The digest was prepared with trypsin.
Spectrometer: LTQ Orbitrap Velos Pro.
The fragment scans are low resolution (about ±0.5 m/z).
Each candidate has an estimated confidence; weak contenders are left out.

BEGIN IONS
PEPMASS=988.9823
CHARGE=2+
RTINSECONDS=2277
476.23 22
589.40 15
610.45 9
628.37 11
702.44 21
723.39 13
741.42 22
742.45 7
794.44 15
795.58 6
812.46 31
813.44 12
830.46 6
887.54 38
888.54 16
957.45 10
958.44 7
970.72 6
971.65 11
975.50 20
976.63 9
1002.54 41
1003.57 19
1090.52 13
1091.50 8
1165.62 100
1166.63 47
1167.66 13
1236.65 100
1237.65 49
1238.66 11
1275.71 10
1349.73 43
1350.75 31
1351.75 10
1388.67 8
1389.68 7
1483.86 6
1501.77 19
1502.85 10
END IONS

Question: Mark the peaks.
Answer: y4 at 476.23, y5 +I at 589.40, y6 +L at 702.44, y7 +Q at 830.46, y8 +G at 887.54, y9 +D at 1002.54, y10 +Y at 1165.62, y11 +A at 1236.65, y12 +L at 1349.73, b7 at 628.37, b8 +L at 741.42, b9 +A at 812.46, b10 +Y at 975.50, b11 +D at 1090.52, b13 +GQ at 1275.71, b14 +L at 1388.67, b15 +I at 1501.77, b8-H2O at 723.39, b9-H2O at 794.44, b10-H2O at 957.45, b15-H2O at 1483.86, b8 isotope at 742.45, b9-H2O isotope at 795.58, y8 isotope at 888.54, b10-H2O isotope at 958.44, b10 isotope at 976.63, y9 isotope at 1003.57, b11 isotope at 1091.50, y10 isotope at 1166.63, y11 isotope at 1237.65, y12 isotope at 1350.75, b14 isotope at 1389.68

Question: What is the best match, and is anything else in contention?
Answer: DGLDGGLLAYDGQLIDDAR (99%)